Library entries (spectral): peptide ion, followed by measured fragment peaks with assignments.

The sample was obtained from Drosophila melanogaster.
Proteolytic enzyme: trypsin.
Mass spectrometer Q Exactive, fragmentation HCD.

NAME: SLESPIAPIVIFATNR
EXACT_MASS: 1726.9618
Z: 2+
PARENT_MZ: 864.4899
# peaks
101.071 5 | 102.055 7 (immonium E) | 110.072 8 | 120.081 15 (immonium F) | 129.066 3
129.102 12 | 130.086 4 | 136.076 18 | 147.113 6 | 155.081 3
157.097 3 (internal-SP-CO) | 159.077 3 | 169.097 3 (internal-AP) | 169.133 8 | 173.128 57 (a2)
175.119 11 (y1) | 183.113 3 (b2-H2O) | 183.149 28 (internal-PI-CO) | 185.091 8 (internal-SP) | 187.108 3
187.144 5 | 197.128 5 | 199.071 8 (internal-ES-H2O) | 199.180 5 | 201.123 44 (b2)
211.144 25 (internal-PI) | 215.138 7 (internal-LE-CO) | 217.082 7 (internal-ES) | 229.119 3 | 237.134 3
243.134 4 (internal-LE) | 260.197 3 | 280.166 10 (internal-SPI-H2O) | 282.181 20 (internal-PIA) | 296.125 4
298.176 10 (internal-SPI) | 299.175 3 | 310.213 7 (internal-PIV) | 312.157 5 (b3-H2O) | 330.166 16 (b3)
369.214 8 (internal-SPIA) | 390.206 3 (y3) | 409.207 4 | 417.199 8 (b4) | 423.297 4 (internal-PIVI)
461.248 7 (y4) | 480.244 3 | 496.242 4 (b5-H2O) | 514.249 5 (b5) | 551.321 3 (y10(2+))
608.313 15 (y5) | 680.356 4 (b7-H2O) | 698.375 5 (b7) | 721.400 15 (y6) | 820.470 9 (y7)
927.452 4 | 933.559 5 (y8) | 1030.604 100 (y9) | 1101.641 31 (y10) | 1214.726 10 (y11)
1311.778 35 (y12) | 1398.824 10 (y13) | 1399.804 8 | 1527.834 4 (y14)
//
Assignment confidence: almost certain, 99%

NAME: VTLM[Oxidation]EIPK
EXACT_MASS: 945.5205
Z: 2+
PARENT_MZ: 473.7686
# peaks
101.071 23 | 102.055 15 (immonium E) | 110.071 25 | 112.087 12 | 120.081 41
128.107 38 | 129.102 51 (y1-H2O) | 130.086 20 (y1-NH3) | 136.075 78 | 140.070 25
141.102 29 | 147.112 27 (y1) | 158.092 20 | 169.097 24 | 173.128 74 (a2)
175.119 100 | 178.086 12 | 183.112 15 (b2-H2O) | 184.107 37 | 185.092 26
187.144 30 | 195.076 19 | 197.128 17 | 201.123 65 (b2) | 212.102 14
213.087 14 | 215.138 20 | 223.107 30 | 226.154 16 (y2-H2O) | 234.144 23
244.165 89 (y2) | 257.161 13 | 274.187 21 | 277.085 17 | 288.202 11
310.099 17 | 327.129 20 | 345.226 14 | 349.221 40 | 373.220 13
375.234 57 | 385.209 13 | 390.168 42 | 413.201 17 | 417.211 19
455.262 15 | 458.306 31 | 464.265 57 | 488.318 93 | 491.218 18
529.344 56 | 600.381 64 | 601.398 50 | 630.361 19 | 633.328 24 (y5)
657.342 12 | 672.362 13 | 682.407 15 | 697.434 51 | 716.430 47
744.441 12 | 746.414 22 (y6) | 817.474 19 | 847.464 15 (y7)
//
Assignment confidence: almost certain, 99%